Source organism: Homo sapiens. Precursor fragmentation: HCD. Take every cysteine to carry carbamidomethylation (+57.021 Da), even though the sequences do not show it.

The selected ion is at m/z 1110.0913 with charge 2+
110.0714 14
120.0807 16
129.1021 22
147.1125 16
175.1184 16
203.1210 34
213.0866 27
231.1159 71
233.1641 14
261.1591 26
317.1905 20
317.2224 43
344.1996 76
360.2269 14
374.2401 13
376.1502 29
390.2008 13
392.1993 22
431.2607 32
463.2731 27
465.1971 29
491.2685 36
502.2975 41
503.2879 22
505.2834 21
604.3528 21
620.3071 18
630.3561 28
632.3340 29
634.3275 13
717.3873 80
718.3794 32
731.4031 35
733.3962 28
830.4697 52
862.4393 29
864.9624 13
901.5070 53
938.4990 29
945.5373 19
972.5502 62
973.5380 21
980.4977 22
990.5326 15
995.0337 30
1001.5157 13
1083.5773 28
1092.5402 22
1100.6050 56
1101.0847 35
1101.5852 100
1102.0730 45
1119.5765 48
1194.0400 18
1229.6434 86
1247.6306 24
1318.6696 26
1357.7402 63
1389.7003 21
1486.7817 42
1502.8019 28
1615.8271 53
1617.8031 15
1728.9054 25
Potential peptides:
  VMLFLEEKEQAALSQANGIK (0.99)
Mods: none
Error: +0.6 ppm
Cleavages seen: 17 of 19
Observed mass: 2218.168 Da
Order not fixed by the main ion series: V1-M2, N17-G18
Peak annotations: 120.0807 imm(F), 129.1021 y1-H2O, 147.1125 y1, 203.1210 a2, 231.1159 b2, 233.1641 int(LF-CO), 261.1591 int(LF), 344.1996 b3, 374.2401 int(LFL), 390.2008 int(FLE), 392.1993 int(MLF), 431.2607 y4, 463.2731 a4, 491.2685 b4, 502.2975 y5, 503.2879 int(LFLE), 505.2834 int(MLFL), 604.3528 b5, 630.3561 y6, 717.3873 y7, 733.3962 b6, 830.4697 y8, 862.4393 b7, 864.9624 y16(2+), 901.5070 y9, 938.4990 y17(2+), 972.5502 y10, 980.4977 b18(2+), 990.5326 b8, 995.0337 y18(2+), 1083.5773 y11-NH3, 1100.6050 y11, 1101.0847 p-H2O(2+), 1101.5852 p-NH3(2+), 1119.5765 b9, 1229.6434 y12, 1247.6306 b10, 1318.6696 b11, 1357.7402 y13, 1389.7003 b12, 1486.7817 y14, 1502.8019 b13, 1615.8271 y15, 1728.9054 y16